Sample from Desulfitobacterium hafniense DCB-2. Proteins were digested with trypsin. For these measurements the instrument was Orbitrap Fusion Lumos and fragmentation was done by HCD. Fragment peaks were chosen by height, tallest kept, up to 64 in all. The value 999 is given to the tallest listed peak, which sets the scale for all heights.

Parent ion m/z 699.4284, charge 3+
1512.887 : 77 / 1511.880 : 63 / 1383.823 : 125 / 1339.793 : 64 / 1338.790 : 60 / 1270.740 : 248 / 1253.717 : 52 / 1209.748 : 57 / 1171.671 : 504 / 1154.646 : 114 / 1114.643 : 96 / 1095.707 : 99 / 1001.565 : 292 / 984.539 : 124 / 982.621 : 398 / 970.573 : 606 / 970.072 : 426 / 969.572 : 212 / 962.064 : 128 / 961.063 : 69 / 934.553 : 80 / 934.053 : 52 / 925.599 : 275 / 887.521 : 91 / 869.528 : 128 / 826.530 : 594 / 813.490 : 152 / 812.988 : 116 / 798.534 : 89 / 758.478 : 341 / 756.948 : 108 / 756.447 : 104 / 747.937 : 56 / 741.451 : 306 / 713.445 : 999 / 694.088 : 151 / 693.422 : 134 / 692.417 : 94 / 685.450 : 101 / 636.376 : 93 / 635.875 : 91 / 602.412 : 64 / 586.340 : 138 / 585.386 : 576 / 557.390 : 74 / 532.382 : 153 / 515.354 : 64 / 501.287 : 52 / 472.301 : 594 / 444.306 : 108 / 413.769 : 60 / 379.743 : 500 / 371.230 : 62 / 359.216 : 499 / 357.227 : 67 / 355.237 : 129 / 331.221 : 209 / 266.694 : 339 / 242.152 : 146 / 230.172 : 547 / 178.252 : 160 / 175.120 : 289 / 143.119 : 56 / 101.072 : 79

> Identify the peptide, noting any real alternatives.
{"[TMT6plex]-ELLQLVGINEPEK[TMT6plex]R": "near certain, 99%"}

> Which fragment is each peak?
y1 +R 175.120
y2 +K[TMT6plex] 532.382
y2^2+ 266.694
y4 +PE 758.478
y4^2+ 379.743
y5 +E 887.521
y6 +N 1001.565
y6^2+ 501.287
y7 +I 1114.643
y8 +G 1171.671
y8^2+ 586.340
y9 +V 1270.740
y9^2+ 635.875
y10 +L 1383.823
y10^2+ 692.417
y11 +Q 1511.880
y11^2+ 756.447
y12^2+ +L 812.988
y13^2+ +L 869.528
b1 +[TMT6plex]-E 359.216
b2 +L 472.301
b3 +L 585.386
b4 +Q 713.445
b5 +L 826.530
b6 +V 925.599
b7 +G 982.621
b8 +I 1095.707
b9 +N 1209.748
b10 +E 1338.790
y2-NH3 515.354
y4-NH3 741.451
y4-NH3^2+ 371.230
y6-NH3 984.539
y8-NH3 1154.646
y9-NH3 1253.717
y11-NH3^2+ 747.937
a1 331.221
a2 444.306
a3 557.390
a4 685.450
a5 798.534
prec-H2O^3+ 693.422
int(LQ) 242.152
int(LLQ) 355.237
immonium Q 101.072
tag ion 230.172
y9^2+ isotope 636.376
y11^2+ isotope 756.948
y12^2+ isotope 813.490
b10 isotope 1339.793
y11 isotope 1512.887

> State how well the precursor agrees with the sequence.
Expected m/z 699.4208; deviation +10.8 ppm.

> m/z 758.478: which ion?
That peak, m/z 758.478, is y4: the last 4 residues (PEKR), charge 1+.

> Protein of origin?
Oligopeptide/dipeptide ABC transporter, ATPase subunit (Dhaf_3018, B8FZY0), residues 135 to 148.

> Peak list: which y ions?
y1, y2, y4, y5, y6, y7, y8, y9, y10, y11, y12 and y13.